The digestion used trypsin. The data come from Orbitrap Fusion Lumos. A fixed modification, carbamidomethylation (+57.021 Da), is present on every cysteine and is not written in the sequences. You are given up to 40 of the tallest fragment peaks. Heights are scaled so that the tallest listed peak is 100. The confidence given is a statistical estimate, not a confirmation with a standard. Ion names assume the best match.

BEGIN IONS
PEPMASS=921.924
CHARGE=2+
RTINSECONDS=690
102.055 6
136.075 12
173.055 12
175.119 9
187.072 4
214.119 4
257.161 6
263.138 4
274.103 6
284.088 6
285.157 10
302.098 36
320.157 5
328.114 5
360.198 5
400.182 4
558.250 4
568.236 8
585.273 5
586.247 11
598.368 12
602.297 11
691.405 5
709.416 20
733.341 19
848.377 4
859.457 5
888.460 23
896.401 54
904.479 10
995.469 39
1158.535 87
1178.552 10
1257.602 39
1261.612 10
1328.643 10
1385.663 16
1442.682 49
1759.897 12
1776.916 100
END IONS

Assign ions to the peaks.
102.055 → Imm-E
136.075 → Imm-Y
173.055 → b2+
175.119 → y1+
187.072 → int(GE)
214.119 → int(VGG)
263.138 → int(VY)
274.103 → a3+
284.088 → b3-H2O+
285.157 → int(VGGA)
302.098 → b3+
360.198 → y3+
558.250 → a7+
568.236 → b7-H2O+
585.273 → y5-NH3+
586.247 → b7+
602.297 → y5+
733.341 → y6+
848.377 → b9+
896.401 → y7+
995.469 → y8+
1158.535 → y9+
1257.602 → y10+
1328.643 → y11+
1385.663 → y12+
1442.682 → y13+

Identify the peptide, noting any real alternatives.
DGEVGGAVYVYMNQQGR
Match confidence: near certain, 99%

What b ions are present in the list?
b2, b3, b7 and b9.

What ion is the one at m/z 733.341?
You are looking at y6+ at m/z 733.341, which corresponds to the last 6 residues (MNQQGR), charge 1+.

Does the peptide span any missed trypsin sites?
No missed cleavages.